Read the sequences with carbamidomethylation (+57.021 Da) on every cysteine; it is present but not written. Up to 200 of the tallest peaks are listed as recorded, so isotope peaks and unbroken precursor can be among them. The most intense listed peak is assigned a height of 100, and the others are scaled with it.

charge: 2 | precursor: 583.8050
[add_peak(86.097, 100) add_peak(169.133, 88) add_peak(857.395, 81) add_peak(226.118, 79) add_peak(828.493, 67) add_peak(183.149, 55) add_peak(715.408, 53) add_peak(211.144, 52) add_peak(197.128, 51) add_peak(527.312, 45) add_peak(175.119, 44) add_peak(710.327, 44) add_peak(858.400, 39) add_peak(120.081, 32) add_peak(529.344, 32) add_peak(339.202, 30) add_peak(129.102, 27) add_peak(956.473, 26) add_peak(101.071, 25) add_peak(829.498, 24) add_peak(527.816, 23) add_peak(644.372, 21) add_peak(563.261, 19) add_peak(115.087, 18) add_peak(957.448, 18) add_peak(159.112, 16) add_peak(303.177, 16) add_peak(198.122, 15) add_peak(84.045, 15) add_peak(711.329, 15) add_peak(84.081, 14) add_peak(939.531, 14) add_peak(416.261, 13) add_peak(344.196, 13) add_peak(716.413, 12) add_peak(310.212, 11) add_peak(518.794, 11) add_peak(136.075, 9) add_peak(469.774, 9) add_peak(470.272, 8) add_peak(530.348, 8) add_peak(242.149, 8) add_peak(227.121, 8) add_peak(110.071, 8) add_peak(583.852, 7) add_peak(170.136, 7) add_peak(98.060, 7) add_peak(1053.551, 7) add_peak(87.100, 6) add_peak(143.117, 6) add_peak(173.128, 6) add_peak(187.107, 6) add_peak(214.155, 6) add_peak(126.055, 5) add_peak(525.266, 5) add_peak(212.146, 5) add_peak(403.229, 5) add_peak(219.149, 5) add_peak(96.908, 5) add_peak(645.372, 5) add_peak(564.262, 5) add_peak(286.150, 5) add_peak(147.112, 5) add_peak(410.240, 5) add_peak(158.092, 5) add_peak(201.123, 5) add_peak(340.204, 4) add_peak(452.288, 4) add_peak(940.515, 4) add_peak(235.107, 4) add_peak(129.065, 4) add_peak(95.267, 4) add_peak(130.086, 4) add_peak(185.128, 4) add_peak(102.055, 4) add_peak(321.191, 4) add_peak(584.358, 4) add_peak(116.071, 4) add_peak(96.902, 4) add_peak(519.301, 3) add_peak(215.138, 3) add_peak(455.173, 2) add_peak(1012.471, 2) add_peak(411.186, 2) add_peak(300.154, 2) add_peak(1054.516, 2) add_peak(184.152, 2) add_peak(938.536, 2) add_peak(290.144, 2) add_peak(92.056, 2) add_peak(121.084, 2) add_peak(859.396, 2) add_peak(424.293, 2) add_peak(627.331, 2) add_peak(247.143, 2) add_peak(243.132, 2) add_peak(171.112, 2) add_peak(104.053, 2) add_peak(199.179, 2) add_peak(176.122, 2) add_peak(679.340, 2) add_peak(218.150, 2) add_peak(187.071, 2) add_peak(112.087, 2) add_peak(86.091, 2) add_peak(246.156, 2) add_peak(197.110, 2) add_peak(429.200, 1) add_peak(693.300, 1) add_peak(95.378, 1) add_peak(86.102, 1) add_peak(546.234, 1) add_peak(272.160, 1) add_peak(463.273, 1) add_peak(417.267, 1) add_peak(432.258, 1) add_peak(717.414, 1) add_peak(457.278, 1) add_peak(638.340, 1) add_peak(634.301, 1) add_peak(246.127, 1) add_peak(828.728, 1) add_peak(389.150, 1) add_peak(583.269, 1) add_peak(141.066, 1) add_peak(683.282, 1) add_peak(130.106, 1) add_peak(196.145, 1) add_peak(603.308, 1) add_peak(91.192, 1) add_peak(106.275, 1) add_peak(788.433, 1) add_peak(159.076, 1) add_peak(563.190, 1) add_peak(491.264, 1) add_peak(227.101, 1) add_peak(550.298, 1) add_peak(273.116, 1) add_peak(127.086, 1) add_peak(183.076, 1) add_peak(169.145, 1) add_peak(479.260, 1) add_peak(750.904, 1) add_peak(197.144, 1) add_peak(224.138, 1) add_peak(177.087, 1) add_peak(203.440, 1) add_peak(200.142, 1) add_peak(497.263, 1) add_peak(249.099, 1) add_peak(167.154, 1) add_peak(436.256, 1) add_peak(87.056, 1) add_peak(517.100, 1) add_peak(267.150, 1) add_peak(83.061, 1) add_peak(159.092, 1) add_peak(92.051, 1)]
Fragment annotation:
175.119,y1
290.144,y2
403.229,y3
563.261,y4
710.327,y5
857.395,y6
429.200,y6 2+
211.144,b2
310.212,b3
457.278,b4
158.092,y1-NH3
273.116,y2-NH3
546.234,y4-NH3
693.300,y5-NH3
183.149,a2
344.196,int PVF
389.150,int CLD
455.173,int FFC
491.264,int PVFF
86.097,imm. L/I
112.087,imm. R-NH3
120.081,imm. F
87.100,imm. L/I isotope
121.084,imm. F isotope
176.122,y1 isotope
184.152,a2 isotope
212.146,b2 isotope
564.262,y4 isotope
711.329,y5 isotope
858.400,y6 isotope
859.396,y6 2nd isotope
Candidate: LPVFFCLDR
Chance of being right: 0.99
PTMs: only the fixed ones
Calculated mass: 1165.5954 Da
Mass error: +0.0 ppm
Intensity explained: 34%
Bond coverage: 7 of 8
Measured neutral mass: 1165.595 Da
Residues the ladder does not order: L1-P2

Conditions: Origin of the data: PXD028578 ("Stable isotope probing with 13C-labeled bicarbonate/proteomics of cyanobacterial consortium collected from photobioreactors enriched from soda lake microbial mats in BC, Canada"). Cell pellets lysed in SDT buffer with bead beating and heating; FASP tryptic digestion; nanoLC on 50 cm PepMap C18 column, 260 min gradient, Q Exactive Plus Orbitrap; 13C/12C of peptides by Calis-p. Recorded for this sample: organism: cyanobacterial consortium (Candidatus Phormidium alkaliphilum with heterotrophic bacteria); material: cell pellet; treatment: 13C-bicarbonate (2% 13C); setting: stirred photobioreactor, 16:8 h light:dark. The digestion used trypsin. How were the ions fragmented? By HCD.